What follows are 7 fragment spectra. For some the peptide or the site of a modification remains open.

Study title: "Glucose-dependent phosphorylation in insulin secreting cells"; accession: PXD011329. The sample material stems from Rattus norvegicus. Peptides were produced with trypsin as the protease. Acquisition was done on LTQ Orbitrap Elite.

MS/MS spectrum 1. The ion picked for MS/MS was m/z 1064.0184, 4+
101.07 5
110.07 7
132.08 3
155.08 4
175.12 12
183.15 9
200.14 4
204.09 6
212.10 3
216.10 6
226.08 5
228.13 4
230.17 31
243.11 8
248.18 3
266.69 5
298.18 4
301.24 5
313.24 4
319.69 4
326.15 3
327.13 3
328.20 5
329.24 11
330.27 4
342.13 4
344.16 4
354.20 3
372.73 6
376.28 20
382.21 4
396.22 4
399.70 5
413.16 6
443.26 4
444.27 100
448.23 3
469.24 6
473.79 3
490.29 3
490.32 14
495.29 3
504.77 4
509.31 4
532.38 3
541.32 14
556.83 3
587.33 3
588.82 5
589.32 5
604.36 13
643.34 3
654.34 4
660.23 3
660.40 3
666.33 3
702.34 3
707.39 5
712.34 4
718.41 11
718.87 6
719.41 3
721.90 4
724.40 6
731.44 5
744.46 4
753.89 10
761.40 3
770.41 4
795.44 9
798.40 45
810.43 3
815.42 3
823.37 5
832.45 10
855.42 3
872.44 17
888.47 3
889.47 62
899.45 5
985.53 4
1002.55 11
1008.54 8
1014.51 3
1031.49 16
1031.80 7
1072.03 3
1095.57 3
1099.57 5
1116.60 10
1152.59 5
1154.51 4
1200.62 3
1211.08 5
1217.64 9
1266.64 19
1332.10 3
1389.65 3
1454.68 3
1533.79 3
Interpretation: [TMT6plex]-VDPPC[Carbamidomethyl]PLSGNPGIQVHEDYDC[Carbamidomethyl]TLNQTNIGNNNNK[TMT6plex]
Confidence in the match: high, 99%
Mods: a TMT 6/10/11-plex tag on the N-terminus, carbamidomethylation on C5, carbamidomethylation on C21 and a TMT 6/10/11-plex tag on K34; Error: +3.0 ppm; Matched intensity: 65%; Bonds covered: 18 of 33; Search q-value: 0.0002; From protein: Poly [ADP-ribose] polymerase (Parp3, A0A8I5ZLL0)
Labelled peaks: 101.07 [Q immonium]; 110.07 [H immonium]; 155.08 [PG internal]; 200.14 [QV-CO internal]; 212.10 [NP internal]; 216.10 [TN internal]; 228.13 [QV internal]; 230.17 [intact tag]; 243.11 [NQ internal]; 298.18 [PLS internal]; 301.24 [a1]; 326.15 [GNPG internal]; 329.24 [b1]; 344.16 [NQT internal]; 376.28 [y1]; 382.21 [NPGI internal]; 396.22 [PGIQ internal]; 444.27 [b2]; 469.24 [PLSGN internal]; 490.32 [y2]; 495.29 [PGIQV internal]; 541.32 [b3]; 587.33 [y3-NH3]; 604.36 [y3]; 770.41 [a5]; 798.40 [b5]; 815.42 [y5-NH3]; 832.45 [y5]; 872.44 [y6-NH3]; 889.47 [y6]; 985.53 [y7-NH3]; 1002.55 [y7]; 1008.54 [b7]; 1095.57 [b8]; 1099.57 [y8-NH3]; 1116.60 [y8]; 1152.59 [b9]; 1200.62 [y9-NH3]; 1217.64 [y9]; 1266.64 [b10]; 1332.10 [b22-H2O++]; 1454.68 [b24++]; 1533.79 [b13]

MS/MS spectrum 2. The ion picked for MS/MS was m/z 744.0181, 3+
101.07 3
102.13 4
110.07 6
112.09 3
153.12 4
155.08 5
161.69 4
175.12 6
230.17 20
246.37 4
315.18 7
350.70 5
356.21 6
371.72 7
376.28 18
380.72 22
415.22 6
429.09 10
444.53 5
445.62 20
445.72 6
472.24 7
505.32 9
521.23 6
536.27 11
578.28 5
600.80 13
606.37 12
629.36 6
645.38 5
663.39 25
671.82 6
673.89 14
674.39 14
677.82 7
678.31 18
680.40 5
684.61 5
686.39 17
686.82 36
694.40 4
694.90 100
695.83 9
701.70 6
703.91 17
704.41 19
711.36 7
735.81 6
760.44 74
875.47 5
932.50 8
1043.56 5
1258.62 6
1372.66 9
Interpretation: [TMT6plex]-RSSS[Phospho]AENQEGDPGTEK[TMT6plex]
Confidence in the match: low, 50%
Competing matches: [TMT6plex]-RSS[Phospho]SAENQEGDPGTEK[TMT6plex] (very low, 25%); [TMT6plex]-RS[Phospho]SSAENQEGDPGTEK[TMT6plex] (very low, 20%)
The fragments leave the site open.
Labelled peaks, taking the likeliest candidate: 101.07 [Q immonium]; 112.09 [R-NH3 immonium]; 155.08 [PG internal]; 230.17 [intact tag]; 315.18 [b4-H3PO4++]; 350.70 [b5-H3PO4++]; 371.72 [y5-H2O++]; 376.28 [y1]; 380.72 [y5++]; 415.22 [b6-H3PO4++]; 472.24 [b7-H3PO4++]; 505.32 [y2]; 521.23 [b7++]; 536.27 [b8-H3PO4++]; 600.80 [b9-H3PO4++]; 606.37 [y3]; 629.36 [b4-H3PO4]; 645.38 [y4-H2O]; 663.39 [y4]; 686.82 [b11-H3PO4++]; 711.36 [precursor-H3PO4+++]; 735.81 [b11++]; 760.44 [y5]; 875.47 [y6]; 932.50 [y7]

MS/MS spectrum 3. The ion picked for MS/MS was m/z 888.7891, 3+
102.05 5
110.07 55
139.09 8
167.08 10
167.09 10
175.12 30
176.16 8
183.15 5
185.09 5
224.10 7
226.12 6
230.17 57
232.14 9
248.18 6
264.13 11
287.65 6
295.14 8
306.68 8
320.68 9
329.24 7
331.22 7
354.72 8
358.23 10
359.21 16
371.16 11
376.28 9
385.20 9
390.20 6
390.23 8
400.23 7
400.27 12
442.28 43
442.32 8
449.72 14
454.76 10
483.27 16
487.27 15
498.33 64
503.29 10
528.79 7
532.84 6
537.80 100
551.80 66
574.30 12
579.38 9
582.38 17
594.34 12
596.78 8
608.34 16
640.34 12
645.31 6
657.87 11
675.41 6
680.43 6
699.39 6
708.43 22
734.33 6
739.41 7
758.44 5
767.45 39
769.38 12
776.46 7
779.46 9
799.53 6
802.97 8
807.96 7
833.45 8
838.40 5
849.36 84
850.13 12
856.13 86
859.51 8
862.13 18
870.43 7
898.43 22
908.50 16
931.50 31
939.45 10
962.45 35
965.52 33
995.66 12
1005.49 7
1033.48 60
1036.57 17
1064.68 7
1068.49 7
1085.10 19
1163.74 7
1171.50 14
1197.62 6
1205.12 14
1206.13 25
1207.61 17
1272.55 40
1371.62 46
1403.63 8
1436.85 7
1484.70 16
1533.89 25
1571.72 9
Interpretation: [TMT6plex]-EQSC[Carbamidomethyl]DLAPSGEVS[Phospho]PVK[TMT6plex]PLGR
Confidence in the match: high, 99%
Mods: a TMT 6/10/11-plex tag on the N-terminus, carbamidomethylation on C4, phosphorylation on S13 and a TMT 6/10/11-plex tag on K16; Error: +2.2 ppm; Matched intensity: 44%; Bonds covered: 13 of 19; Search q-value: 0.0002
Labelled peaks: 102.05 [E immonium]; 175.12 [y1]; 230.17 [intact tag]; 232.14 [y2]; 331.22 [a1]; 359.21 [b1]; 371.16 [PSGE internal]; 400.27 [y5++]; 442.28 [y4]; 487.27 [b2]; 498.33 [y7++]; 532.84 [y8-H3PO4++]; 574.30 [b3]; 582.38 [y9-H3PO4++]; 675.41 [y11-H3PO4++]; 734.33 [b4]; 767.45 [y13-H3PO4++]; 769.38 [y19+++]; 799.53 [y5]; 802.97 [y14-H3PO4++]; 849.36 [b5]; 856.13 [precursor-H3PO4+++]; 859.51 [y15-H3PO4++]; 908.50 [y15++]; 962.45 [b6]; 995.66 [y7]; 1005.49 [a7]; 1033.48 [b7]; 1064.68 [y8-H3PO4]; 1163.74 [y9-H3PO4]; 1403.63 [b11]; 1436.85 [y12-H3PO4]; 1533.89 [y13-H3PO4]; 1571.72 [b13-H3PO4]

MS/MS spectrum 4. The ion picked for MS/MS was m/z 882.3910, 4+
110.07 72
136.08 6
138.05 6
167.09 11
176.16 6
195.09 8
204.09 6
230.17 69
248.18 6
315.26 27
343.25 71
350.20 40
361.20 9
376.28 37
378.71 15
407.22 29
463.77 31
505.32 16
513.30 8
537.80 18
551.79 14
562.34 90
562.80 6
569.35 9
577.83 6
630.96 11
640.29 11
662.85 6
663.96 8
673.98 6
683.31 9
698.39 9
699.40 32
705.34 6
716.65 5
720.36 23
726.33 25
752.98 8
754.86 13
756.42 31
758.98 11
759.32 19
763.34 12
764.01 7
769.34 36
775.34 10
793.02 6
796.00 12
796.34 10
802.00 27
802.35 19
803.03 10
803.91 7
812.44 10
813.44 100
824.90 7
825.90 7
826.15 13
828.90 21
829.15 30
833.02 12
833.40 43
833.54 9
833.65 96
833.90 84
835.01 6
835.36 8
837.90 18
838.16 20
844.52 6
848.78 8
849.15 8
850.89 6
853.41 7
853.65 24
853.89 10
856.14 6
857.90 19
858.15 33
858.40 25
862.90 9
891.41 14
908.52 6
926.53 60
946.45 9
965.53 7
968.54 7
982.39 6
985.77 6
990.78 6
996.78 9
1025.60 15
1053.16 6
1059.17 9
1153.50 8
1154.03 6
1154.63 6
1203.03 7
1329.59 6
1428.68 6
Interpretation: [TMT6plex]-LPEEGGS[Phospho]SRAEDSS[Phospho]EGHEEEVLGGHGEK[TMT6plex]
Confidence in the match: very low, 25%
Competing matches: [TMT6plex]-LPEEGGS[Phospho]SRAEDS[Phospho]SEGHEEEVLGGHGEK[TMT6plex] (very low, 25%); [TMT6plex]-LPEEGGSS[Phospho]RAEDSS[Phospho]EGHEEEVLGGHGEK[TMT6plex] (very low, 25%); [TMT6plex]-LPEEGGSS[Phospho]RAEDS[Phospho]SEGHEEEVLGGHGEK[TMT6plex] (very low, 20%)
The fragments leave the site open.
From protein: Receptor-type tyrosine-protein phosphatase-like N (Ptprn, Q63259)
Labelled peaks, taking the likeliest candidate: 110.07 [H immonium]; 167.09 [GH-CO internal]; 195.09 [GH internal]; 230.17 [intact tag]; 315.26 [a1]; 343.25 [b1]; 350.20 [y4++]; 376.28 [y1]; 378.71 [y5++]; 407.22 [y6++]; 463.77 [y7++]; 505.32 [y2]; 513.30 [y8++]; 562.34 [y3]; 562.80 [b9-H3PO4++]; 569.35 [b3]; 577.83 [y9++]; 663.96 [y16+++]; 698.39 [b4]; 699.40 [y4]; 720.36 [b12-H3PO4++]; 756.42 [y5]; 769.34 [b12++]; 803.91 [y13++]; 812.44 [b6]; 813.44 [y6]; 857.90 [precursor-H3PO4++++]; 858.15 [precursor-H3PO4++++ M+1]; 858.40 [precursor-H3PO4++++ M+2]; 908.52 [y7-H2O]; 926.53 [y7]; 946.45 [y16-H3PO4++]; 1025.60 [y8]; 1154.63 [y9]

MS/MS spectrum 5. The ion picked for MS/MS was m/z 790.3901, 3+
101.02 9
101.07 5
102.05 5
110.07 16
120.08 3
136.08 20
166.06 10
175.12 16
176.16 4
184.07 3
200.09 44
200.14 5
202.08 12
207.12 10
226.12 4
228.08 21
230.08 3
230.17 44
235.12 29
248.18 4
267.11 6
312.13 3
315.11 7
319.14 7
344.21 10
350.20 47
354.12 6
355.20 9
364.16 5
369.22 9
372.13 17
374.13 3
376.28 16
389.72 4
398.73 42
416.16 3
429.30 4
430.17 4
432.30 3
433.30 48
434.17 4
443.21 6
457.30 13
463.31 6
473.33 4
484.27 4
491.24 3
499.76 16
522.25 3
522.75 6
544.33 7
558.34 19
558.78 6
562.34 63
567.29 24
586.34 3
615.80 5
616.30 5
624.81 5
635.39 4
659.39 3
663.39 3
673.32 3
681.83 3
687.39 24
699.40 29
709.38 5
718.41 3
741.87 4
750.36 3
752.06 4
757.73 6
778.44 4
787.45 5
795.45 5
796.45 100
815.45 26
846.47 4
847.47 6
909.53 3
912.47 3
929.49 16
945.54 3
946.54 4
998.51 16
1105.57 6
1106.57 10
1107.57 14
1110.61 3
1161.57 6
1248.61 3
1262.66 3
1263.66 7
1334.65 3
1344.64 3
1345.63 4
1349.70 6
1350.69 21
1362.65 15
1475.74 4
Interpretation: [TMT6plex]-NLTEQNS[Phospho]YSNIPHEGK[TMT6plex]
Confidence in the match: high, 99%
Mods: a TMT 6/10/11-plex tag on the N-terminus, phosphorylation on S7 and a TMT 6/10/11-plex tag on K16; Error: +0.8 ppm; Matched intensity: 62%; Bonds covered: 13 of 15; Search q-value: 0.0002
Labelled peaks: 101.07 [Q immonium]; 102.05 [E immonium]; 110.07 [H immonium]; 136.08 [Y immonium]; 184.07 [SN-H2O internal]; 202.08 [SN internal]; 207.12 [PH-CO internal]; 230.17 [intact tag]; 235.12 [PH internal]; 267.11 [HE internal]; 344.21 [b1]; 350.20 [y4++]; 364.16 [PHE internal]; 376.28 [y1]; 389.72 [y5-H2O++]; 398.73 [y5++]; 429.30 [a2]; 433.30 [y2]; 457.30 [b2]; 544.33 [y3-H2O]; 558.34 [b3]; 562.34 [y3]; 659.39 [a4]; 687.39 [b4]; 699.40 [y4]; 757.73 [precursor-H3PO4+++]; 778.44 [y5-H2O]; 787.45 [a5]; 796.45 [y5]; 815.45 [b5]; 909.53 [y6]; 912.47 [b6-NH3]; 929.49 [b6]; 998.51 [b7-H3PO4]; 1110.61 [y8]; 1161.57 [b8-H3PO4]; 1248.61 [b9-H3PO4]; 1362.65 [b10-H3PO4]; 1475.74 [b11-H3PO4]

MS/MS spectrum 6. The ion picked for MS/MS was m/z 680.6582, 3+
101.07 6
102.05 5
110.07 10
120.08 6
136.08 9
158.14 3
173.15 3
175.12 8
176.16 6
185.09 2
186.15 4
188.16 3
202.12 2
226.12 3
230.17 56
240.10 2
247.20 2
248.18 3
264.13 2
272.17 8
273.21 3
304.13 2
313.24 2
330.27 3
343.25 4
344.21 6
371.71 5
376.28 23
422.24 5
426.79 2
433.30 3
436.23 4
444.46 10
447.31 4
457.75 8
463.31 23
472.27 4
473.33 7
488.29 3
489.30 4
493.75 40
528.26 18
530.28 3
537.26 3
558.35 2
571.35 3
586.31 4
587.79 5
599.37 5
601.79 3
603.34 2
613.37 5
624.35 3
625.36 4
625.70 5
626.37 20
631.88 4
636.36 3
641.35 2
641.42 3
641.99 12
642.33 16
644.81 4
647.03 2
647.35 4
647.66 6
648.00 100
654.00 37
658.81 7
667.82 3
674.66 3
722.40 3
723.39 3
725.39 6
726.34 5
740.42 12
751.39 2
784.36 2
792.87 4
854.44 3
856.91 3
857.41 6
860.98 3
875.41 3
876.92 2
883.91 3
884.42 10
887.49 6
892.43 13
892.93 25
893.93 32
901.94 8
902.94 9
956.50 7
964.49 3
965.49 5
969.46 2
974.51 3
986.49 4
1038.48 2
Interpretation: [TMT6plex]-NQNREDS[Phospho]FNYSK[TMT6plex]
Confidence in the match: high, 99%
Mods: a TMT 6/10/11-plex tag on the N-terminus, phosphorylation on S7 and a TMT 6/10/11-plex tag on K12; Error: +0.6 ppm; Matched intensity: 49%; Bonds covered: 11 of 11; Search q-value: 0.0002
Labelled peaks: 101.07 [Q immonium]; 102.05 [E immonium]; 120.08 [F immonium]; 136.08 [Y immonium]; 230.17 [intact tag]; 344.21 [b1]; 371.71 [b4++]; 376.28 [y1]; 436.23 [b5++]; 463.31 [y2]; 472.27 [b2]; 493.75 [b6++]; 528.26 [b7-H3PO4++]; 586.31 [b3]; 601.79 [b8-H3PO4++]; 626.37 [y3]; 648.00 [precursor-H3PO4+++]; 658.81 [b9-H3PO4++]; 674.66 [precursor-H2O+++]; 722.40 [y4-H2O]; 723.39 [y4-NH3]; 725.39 [b4-NH3]; 740.42 [y4]; 854.44 [b5-NH3]; 887.49 [y5]; 956.50 [y6-H3PO4]; 969.46 [b6-NH3]; 986.49 [b6]

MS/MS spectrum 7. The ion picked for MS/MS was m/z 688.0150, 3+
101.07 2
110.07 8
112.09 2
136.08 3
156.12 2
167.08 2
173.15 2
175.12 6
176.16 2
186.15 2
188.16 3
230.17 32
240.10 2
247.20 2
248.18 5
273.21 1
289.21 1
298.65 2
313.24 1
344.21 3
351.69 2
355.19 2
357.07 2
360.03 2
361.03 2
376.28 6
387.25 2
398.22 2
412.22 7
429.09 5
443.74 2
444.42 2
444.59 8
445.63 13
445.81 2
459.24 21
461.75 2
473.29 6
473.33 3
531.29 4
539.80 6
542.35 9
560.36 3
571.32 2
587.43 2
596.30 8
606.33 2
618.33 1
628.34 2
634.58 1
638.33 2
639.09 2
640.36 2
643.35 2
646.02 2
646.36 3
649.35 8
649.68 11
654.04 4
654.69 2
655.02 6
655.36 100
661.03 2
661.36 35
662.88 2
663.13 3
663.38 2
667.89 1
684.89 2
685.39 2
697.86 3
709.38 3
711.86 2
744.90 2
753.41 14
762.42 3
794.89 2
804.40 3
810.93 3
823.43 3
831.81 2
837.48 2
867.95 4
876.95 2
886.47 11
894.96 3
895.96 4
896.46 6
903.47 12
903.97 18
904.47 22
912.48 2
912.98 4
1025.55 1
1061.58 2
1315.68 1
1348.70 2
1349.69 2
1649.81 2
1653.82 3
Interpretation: [TMT6plex]-NDHLNVRPSC[Carbamidomethyl]PS[Phospho]K[TMT6plex]
Confidence in the match: medium, 80%
Competing matches: [TMT6plex]-NDHLNVRPS[Phospho]C[Carbamidomethyl]PSK[TMT6plex] (very low, 15%)
The fragments leave the site open.
From protein: A-kinase anchor protein SPHKAP (Sphkap, P0C6C0)
Labelled peaks, taking the likeliest candidate: 110.07 [H immonium]; 112.09 [R-NH3 immonium]; 230.17 [intact tag]; 298.65 [b3++]; 344.21 [b1]; 351.69 [y4-H3PO4++]; 355.19 [b4++]; 376.28 [y1]; 412.22 [b5++]; 443.74 [y6-H3PO4++]; 459.24 [b2]; 461.75 [b6++]; 531.29 [b7-NH3++]; 539.80 [b7++]; 542.35 [y3-H3PO4]; 571.32 [y8-H3PO4++]; 596.30 [b3]; 628.34 [y9-H3PO4++]; 655.36 [precursor-H3PO4+++]; 684.89 [y10-H3PO4++]; 685.39 [y10-H3PO4++ M+1]; 709.38 [b4]; 711.86 [b10++]; 753.41 [y11-H3PO4++]; 794.89 [b12-H3PO4++]; 810.93 [y12-H3PO4++]; 823.43 [b5]; 886.47 [y6-H3PO4]; 1061.58 [b7-NH3]